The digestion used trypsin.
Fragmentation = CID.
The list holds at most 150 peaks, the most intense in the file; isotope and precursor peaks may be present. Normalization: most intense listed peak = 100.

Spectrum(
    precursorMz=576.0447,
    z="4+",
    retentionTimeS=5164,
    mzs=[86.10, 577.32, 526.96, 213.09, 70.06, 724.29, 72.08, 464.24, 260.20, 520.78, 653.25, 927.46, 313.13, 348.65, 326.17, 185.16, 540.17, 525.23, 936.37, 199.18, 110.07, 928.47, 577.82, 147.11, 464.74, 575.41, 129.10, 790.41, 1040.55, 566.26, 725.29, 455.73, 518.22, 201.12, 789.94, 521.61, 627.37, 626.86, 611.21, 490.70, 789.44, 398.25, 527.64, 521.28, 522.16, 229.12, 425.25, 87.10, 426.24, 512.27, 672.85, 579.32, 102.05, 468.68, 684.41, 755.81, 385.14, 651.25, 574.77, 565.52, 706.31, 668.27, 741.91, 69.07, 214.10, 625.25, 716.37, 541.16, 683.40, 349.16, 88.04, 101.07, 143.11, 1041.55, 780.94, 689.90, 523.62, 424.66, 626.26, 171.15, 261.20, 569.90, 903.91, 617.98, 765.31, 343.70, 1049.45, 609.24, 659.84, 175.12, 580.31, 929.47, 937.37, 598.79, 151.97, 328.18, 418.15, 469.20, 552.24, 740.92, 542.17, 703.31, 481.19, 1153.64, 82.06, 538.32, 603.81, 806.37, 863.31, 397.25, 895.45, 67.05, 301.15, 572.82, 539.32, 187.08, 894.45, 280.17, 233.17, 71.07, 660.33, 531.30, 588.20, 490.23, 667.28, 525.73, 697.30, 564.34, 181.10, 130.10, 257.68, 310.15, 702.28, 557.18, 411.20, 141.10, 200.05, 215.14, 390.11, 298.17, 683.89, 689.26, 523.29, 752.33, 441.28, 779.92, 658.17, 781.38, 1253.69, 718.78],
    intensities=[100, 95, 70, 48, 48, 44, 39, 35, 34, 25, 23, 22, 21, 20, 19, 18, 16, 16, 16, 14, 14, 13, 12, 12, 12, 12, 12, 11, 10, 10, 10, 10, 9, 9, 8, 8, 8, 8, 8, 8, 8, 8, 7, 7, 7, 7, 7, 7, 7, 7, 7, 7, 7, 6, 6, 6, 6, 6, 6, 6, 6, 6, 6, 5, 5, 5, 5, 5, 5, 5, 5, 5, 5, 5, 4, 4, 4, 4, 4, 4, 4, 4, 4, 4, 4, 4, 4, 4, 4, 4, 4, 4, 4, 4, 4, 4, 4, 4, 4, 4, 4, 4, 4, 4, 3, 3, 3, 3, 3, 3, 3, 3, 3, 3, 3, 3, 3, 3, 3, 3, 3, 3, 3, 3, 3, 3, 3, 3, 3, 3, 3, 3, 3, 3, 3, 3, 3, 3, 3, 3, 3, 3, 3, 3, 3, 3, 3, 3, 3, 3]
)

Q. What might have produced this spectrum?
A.
  GDHDDIAPDLVIIPNHGFDLK | very high

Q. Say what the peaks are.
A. P immonium 70.06 | P immonium isotope 71.07 | V immonium 72.08 | L/I immonium 86.10 | L/I immonium isotope 87.10 | H immonium 110.07 | y1-H2O 129.10 | y1 147.11 | internal-PD 213.09 | internal-DI 229.12 | y2 260.20 | y2 isotope 261.20 | internal-PDL 326.17 | y8-NH3++ 455.73 | y8++ 464.24 | y8++ isotope 464.74 | b9++ 468.68 | y9-NH3++ 512.27 | y9++ 520.78 | y9++ isotope 521.28 | b5-H2O 522.16 | b10++ 525.23 | b10++ isotope 525.73 | b5 540.17 | y5 579.32 | y11++ 626.86 | b6 653.25 | y12++ 683.40 | y6 716.37 | b7 724.29 | b7 isotope 725.29 | y13++ 740.92 | y14++ 789.44 | y14++ isotope 789.94 | y8 927.46 | y8 isotope 928.47 | y8 2nd isotope 929.47 | b9 936.37 | b9 isotope 937.37 | y9 1040.55 | y9 isotope 1041.55 | b10 1049.45 | y10 1153.64